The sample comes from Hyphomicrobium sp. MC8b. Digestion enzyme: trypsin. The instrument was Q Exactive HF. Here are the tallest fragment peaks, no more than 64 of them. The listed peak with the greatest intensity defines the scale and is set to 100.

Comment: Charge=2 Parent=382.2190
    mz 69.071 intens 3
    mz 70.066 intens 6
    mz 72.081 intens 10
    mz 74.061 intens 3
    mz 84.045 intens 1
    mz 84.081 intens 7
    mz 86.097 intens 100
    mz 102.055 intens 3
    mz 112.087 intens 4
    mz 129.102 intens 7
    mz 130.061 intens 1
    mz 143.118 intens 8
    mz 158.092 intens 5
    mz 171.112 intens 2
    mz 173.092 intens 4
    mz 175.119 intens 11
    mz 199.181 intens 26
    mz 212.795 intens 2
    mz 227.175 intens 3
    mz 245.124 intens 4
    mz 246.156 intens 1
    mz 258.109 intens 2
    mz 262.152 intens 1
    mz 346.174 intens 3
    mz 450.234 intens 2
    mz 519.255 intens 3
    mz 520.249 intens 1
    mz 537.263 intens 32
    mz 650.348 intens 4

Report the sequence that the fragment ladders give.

Precursor m/z = 382.2190, charge = 2+, neutral mass = 762.423 Da.

The y ions, taken from the C-terminus, build up from water plus a proton (19.018):
y1 175.119: +156.101 = R
y2 262.152: +87.033 = S
y4 450.234: +188.082 = tentatively S + T, order unknown
y5 537.263: +87.029 = S
y6 650.348: +113.085 = L/I
MH+ exceeds the last y ion by 113.08, corresponding to L/I

The steps fix LLS[188.082 Da]SR, where a mass stands for residues that they leave open. L is written for L/I.

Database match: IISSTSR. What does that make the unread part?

188.082 = ST (calculated 188.080)
Whole peptide: calculated 762.424 Da, measured 762.423.

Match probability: 0.99
Peaks accounted for:
imm(T)	74.061
imm(L/I)	86.097
imm(R-NH3)	112.087
y1-NH3	158.092
y1	175.119
a2	199.181
b2	227.175
y2-NH3	245.124
y2	262.152
y3-NH3	346.174
y4	450.234
y5-H2O	519.255
y5	537.263
y6	650.348